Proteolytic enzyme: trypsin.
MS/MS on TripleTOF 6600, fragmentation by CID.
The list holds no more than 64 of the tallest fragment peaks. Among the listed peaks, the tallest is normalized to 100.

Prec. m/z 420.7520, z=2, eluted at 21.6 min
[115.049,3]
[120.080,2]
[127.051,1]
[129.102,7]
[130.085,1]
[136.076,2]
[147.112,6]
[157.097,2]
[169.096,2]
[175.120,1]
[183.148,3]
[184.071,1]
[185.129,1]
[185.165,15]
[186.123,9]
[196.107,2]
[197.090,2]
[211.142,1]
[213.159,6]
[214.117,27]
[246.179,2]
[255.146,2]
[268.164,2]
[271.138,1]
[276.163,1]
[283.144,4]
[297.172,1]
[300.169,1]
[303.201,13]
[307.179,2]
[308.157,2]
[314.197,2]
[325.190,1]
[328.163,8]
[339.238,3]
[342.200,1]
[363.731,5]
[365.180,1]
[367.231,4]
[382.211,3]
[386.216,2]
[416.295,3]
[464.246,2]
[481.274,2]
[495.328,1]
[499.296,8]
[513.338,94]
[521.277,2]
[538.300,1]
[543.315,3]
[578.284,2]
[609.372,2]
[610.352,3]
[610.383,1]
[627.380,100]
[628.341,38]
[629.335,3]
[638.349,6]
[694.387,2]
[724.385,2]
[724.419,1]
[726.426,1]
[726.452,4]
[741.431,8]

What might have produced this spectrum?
{"GGVNPLGVK": "high, 99%"}

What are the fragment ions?
147.112 y1+; 246.179 y2+; 303.201 y3+; 513.338 y5+; 627.380 y6+; 314.197 y6++; 726.452 y7+; 363.731 y7++; 115.049 b2+; 214.117 b3+; 328.163 b4+; 538.300 b6+; 694.387 b8+; 129.102 y1-H2O+; 130.085 y1-NH3+; 610.352 y6-NH3+; 196.107 b3-H2O+; 521.277 b6-NH3+; 578.284 b7-NH3+; 186.123 a3+; 300.169 a4+; 157.097 int. GV; 183.148 int. PL-CO; 211.142 int. PL; 268.164 int. PLG; 271.138 int. GVN; 367.231 int. PLGV

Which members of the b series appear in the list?
b2, b3, b4, b6 and b8.

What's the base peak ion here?
m/z 627.380 represents y6+, namely the last 6 residues (NPLGVK), charge 1+.